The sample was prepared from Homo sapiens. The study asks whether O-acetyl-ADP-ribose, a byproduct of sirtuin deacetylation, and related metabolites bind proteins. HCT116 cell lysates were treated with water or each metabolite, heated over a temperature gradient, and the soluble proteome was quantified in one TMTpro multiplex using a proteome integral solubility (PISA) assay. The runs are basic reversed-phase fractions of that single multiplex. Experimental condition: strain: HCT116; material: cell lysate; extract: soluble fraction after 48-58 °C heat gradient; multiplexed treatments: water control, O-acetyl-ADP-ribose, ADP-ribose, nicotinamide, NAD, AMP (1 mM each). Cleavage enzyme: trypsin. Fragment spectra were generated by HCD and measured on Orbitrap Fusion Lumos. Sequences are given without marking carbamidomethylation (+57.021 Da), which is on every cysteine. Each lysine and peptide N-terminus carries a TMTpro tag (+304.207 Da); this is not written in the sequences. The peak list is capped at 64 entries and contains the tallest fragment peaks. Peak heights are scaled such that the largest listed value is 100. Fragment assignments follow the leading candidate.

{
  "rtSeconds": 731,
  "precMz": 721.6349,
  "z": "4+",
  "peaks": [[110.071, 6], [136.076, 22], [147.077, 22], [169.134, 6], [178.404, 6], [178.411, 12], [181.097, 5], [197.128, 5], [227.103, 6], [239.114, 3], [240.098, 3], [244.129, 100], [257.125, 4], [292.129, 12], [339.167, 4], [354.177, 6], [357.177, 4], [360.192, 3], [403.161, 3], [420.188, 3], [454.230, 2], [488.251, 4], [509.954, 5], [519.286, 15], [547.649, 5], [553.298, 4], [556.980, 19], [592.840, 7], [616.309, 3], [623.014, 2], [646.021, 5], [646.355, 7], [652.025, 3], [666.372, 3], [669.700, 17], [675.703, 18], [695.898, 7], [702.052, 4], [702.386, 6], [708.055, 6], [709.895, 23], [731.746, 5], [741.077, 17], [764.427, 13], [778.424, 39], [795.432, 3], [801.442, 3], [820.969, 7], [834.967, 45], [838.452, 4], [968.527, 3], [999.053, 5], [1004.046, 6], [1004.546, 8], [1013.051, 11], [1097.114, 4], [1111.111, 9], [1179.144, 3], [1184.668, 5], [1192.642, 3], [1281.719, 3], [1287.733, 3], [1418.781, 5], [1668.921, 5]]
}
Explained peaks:
y2	244.13
b11(2+)	834.97
b10(2+)	778.42
b9(2+)	709.90
y1	147.08
Imm-Y	136.08
b11(3+)	556.98
b15(3+)	675.70
b17(3+)	741.08
b10(3+)	519.29
int(YQ)	292.13
b15(2+)	1013.05
b17(2+)	1111.11
b15-17(2+)	1004.55
b7(2+)	592.84
int(PV-28)	169.13
y2-17	227.10
b16(3+)	708.06
Imm-H	110.07
b15-18(2+)	1004.05
y3-18	354.18
b9	1418.78
b7	1184.67
int(PV)	197.13
b11	1668.92
int(PVYQ)	488.25
int(PTSA)	357.18
int(QQ)	257.13
int(PTSAPV)	553.30
b14-18(2+)	968.53
b18(2+)	1192.64
int(YQQ)	420.19
int(PVYQQ)	616.31
b14(3+)	652.03
b18(3+)	795.43
b8	1281.72
int(PVY)	360.19
b13(3+)	623.01
int(PTSAP)	454.23
Matches:
1. RPLEQQQPHHIPTSAPVYQQPQ | high
PTMs: only the fixed ones; Elemental formula: C122[13C]7H200N36[15N]2O37; Theoretical neutral mass: 2882.5112 Da; Precursor mass error: -0.2 ppm; Share of listed intensity explained: 77%; Protein: LIM and SH3 domain protein 1 (LASP1, Q14847); Species: Homo sapiens; Observed mass: 2882.510 Da; Stretches of unproven order: R1-Q7, P12-T13